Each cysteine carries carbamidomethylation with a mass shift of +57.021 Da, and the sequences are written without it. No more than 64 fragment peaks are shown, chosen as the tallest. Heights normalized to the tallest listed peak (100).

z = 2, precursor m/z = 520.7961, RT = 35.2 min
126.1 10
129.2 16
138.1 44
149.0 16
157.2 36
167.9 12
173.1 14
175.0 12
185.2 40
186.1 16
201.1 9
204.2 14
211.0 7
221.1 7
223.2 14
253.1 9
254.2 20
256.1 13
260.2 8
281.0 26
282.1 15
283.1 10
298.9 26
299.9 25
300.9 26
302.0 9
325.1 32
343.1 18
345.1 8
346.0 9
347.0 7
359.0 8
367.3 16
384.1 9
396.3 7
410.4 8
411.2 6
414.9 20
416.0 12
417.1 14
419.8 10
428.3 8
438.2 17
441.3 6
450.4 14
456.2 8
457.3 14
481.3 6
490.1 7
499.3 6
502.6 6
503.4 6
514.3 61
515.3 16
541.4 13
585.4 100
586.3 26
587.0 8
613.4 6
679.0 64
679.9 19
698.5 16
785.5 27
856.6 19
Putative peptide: ALASIAGPAGGR (confident, 99%)
Modifications: none | Formula: C44H77N15O14 | Monoisotopic mass: 1039.5774 Da | Error: +0.2 ppm | Backbone bonds with an ion: 6 of 11 | Neutral mass: 1039.578 Da
Peak annotations:
126.1 10 unassigned
129.2 16 unassigned
138.1 44 unassigned
149.0 16 unassigned
157.2 36 a_2 or y_1-H2O
167.9 12 unassigned
173.1 14 unassigned
175.0 12 unassigned
185.2 40 b_2
186.1 16 unassigned
201.1 9 unassigned
204.2 14 unassigned
211.0 7 unassigned
221.1 7 unassigned
223.2 14 unassigned
253.1 9 unassigned
254.2 20 unassigned
256.1 13 unassigned
260.2 8 unassigned
281.0 26 unassigned
282.1 15 unassigned
283.1 10 unassigned
298.9 26 unassigned
299.9 25 unassigned
300.9 26 unassigned
302.0 9 unassigned
325.1 32 unassigned
343.1 18 unassigned
345.1 8 unassigned
346.0 9 unassigned
347.0 7 unassigned
359.0 8 unassigned
367.3 16 unassigned
384.1 9 unassigned
396.3 7 unassigned
410.4 8 unassigned
411.2 6 unassigned
414.9 20 unassigned
416.0 12 unassigned
417.1 14 unassigned
419.8 10 unassigned
428.3 8 a_5
438.2 17 unassigned
441.3 6 unassigned
450.4 14 unassigned
456.2 8 b_5
457.3 14 y_5
481.3 6 unassigned
490.1 7 unassigned
499.3 6 a_6
502.6 6 unassigned
503.4 6 unassigned
514.3 61 y_6
515.3 16 y_6 iso1
541.4 13 unassigned
585.4 100 y_7
586.3 26 y_7 iso1
587.0 8 unassigned
613.4 6 unassigned
679.0 64 unassigned
679.9 19 unassigned
698.5 16 y_8
785.5 27 y_9
856.6 19 y_10

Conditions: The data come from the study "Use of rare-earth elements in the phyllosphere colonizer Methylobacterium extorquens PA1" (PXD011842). The material is from Methylorubrum extorquens PA1. Proteins were proteolysed with trypsin. Acquired on Orbitrap Fusion with HCD. Fragment m/z values are accurate only to about 0.5.